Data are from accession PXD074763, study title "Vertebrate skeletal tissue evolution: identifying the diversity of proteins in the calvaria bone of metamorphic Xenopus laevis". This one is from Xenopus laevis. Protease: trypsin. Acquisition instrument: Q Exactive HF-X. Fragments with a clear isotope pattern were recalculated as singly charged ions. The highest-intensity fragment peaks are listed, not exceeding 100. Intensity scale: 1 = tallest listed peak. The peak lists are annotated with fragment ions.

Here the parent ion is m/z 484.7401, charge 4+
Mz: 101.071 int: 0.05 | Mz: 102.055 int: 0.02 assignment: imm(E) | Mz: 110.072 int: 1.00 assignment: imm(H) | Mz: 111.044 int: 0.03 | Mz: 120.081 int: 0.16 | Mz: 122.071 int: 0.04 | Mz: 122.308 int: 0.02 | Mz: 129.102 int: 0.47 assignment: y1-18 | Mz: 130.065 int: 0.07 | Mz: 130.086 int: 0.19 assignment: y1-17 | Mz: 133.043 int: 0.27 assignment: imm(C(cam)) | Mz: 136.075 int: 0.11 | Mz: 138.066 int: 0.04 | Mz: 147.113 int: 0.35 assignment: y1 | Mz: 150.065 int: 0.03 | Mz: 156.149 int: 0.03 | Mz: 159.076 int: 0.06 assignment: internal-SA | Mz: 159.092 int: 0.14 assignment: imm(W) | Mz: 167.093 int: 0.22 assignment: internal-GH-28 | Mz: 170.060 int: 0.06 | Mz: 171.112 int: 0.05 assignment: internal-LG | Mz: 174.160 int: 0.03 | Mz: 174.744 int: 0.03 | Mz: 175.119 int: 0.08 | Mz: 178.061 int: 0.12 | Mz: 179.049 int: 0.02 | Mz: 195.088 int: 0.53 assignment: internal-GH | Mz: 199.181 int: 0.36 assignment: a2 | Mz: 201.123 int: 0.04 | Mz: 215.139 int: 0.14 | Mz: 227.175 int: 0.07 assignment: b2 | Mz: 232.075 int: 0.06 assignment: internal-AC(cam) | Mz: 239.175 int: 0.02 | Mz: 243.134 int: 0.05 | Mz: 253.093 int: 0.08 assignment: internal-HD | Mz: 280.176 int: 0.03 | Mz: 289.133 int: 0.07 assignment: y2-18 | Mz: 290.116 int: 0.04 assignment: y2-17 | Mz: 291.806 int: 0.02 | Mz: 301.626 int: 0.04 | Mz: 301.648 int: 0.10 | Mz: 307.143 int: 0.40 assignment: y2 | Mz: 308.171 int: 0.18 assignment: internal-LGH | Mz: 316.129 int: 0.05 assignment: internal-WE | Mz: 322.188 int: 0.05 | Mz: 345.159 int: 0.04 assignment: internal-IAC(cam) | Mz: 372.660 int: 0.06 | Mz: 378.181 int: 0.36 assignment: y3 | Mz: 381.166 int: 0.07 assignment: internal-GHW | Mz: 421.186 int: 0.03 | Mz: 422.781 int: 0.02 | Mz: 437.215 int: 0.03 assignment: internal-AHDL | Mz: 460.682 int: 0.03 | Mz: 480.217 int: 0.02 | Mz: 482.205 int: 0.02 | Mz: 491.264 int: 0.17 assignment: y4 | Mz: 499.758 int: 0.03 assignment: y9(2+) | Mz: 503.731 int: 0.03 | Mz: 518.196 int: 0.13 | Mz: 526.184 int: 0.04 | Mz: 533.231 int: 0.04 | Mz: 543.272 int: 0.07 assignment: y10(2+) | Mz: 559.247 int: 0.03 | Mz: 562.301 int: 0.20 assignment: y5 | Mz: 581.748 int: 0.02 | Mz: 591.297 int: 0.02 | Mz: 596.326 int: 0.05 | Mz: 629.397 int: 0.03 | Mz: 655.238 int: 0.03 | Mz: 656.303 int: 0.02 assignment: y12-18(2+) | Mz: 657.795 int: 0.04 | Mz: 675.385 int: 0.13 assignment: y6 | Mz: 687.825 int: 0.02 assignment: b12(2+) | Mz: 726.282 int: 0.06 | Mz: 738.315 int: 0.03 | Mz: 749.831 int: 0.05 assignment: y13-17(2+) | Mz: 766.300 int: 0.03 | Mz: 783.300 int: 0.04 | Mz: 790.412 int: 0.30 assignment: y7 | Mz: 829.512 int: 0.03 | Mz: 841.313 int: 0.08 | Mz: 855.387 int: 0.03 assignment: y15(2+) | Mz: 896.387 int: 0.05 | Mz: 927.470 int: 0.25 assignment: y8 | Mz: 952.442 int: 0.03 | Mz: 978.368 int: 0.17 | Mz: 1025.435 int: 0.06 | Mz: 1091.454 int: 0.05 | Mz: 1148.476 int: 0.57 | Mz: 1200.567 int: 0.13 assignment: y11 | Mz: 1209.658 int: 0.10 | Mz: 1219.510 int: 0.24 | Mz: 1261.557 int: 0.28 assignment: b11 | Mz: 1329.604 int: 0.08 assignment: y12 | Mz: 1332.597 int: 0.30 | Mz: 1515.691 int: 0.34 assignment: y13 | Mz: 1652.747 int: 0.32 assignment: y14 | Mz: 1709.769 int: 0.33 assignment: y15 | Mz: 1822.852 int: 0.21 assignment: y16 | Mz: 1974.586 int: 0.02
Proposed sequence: LLGHWEDSAHDLAIAC(cam)K (almost certain, 99%)
Elemental formula: C85H130N24O26S | Error: +0.2 ppm | Intensity explained: 67% | Cleavages seen: 16 of 16 | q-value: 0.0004 | Measured neutral mass: 1934.931 Da | Order not shown by the fragments: none